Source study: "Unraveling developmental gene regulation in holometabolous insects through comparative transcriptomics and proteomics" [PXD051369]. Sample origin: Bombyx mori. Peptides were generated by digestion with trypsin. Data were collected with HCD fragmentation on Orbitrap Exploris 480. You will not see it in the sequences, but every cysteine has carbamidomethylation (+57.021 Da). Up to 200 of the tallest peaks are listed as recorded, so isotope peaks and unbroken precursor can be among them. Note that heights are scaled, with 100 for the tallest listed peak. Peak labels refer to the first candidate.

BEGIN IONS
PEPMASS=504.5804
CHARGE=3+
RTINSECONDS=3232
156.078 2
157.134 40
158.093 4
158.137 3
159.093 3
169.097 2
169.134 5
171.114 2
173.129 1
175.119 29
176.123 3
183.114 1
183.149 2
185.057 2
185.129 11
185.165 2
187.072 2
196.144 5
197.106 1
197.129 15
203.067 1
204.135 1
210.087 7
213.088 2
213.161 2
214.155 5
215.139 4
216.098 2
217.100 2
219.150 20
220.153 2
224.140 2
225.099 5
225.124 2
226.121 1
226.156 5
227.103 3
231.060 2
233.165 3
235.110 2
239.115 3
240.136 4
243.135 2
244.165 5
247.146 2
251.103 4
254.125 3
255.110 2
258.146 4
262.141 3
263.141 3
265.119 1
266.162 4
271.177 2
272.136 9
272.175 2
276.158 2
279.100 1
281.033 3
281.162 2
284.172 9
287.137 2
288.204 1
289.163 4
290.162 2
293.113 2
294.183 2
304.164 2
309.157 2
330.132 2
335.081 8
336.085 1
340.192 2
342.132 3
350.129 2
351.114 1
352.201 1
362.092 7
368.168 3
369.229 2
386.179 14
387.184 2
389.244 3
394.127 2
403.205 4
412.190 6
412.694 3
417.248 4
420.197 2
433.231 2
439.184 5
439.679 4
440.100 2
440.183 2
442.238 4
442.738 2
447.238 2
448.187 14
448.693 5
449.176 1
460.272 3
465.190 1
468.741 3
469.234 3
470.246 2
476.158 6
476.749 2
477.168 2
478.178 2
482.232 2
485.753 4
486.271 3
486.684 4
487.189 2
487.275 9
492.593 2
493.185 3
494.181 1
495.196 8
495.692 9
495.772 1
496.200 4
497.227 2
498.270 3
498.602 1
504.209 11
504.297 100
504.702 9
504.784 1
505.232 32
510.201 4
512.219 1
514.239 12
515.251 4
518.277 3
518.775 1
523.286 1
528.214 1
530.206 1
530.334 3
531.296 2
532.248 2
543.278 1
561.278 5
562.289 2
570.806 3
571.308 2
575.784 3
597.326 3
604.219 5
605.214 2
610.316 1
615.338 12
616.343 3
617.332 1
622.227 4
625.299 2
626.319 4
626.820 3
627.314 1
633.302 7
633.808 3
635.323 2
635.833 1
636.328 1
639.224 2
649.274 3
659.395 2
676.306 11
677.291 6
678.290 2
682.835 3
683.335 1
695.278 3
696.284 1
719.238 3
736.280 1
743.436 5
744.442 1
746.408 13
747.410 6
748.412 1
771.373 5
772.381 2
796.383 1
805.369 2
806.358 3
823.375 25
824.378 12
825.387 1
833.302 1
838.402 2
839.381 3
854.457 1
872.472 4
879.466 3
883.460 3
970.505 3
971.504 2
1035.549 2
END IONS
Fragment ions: y2 = 276.158, y3 = 389.244, y4 = 518.277, y5 = 615.338, y6 = 743.436, y7 = 872.472, y8 = 1035.549, y9^2 = 575.784, y10^2 = 633.302, y11^2 = 682.835, b2 = 247.146, y2-18 = 258.146, y5-18 = 597.326, y7-18 = 854.457, a2 = 219.150, a2 M+1 = 220.153, y5 M+1 = 616.343, y10^2 M+1 = 633.808, y11^2 M+1 = 683.335, y6 M+1 = 744.442
Peptide call: FVDDYEKPELEK [0.90]
Mods: none
Formula: C69H102N14O24
Theoretical neutral mass: 1510.7191 Da
Intensity explained: 10%
Looks chimeric with: QIEGISHSEIIER/3 at m/z 504.27, with y1 = 175.119, y2 = 304.164, y3 = 417.248, y4 = 530.334, y6 = 746.408, y8 = 970.505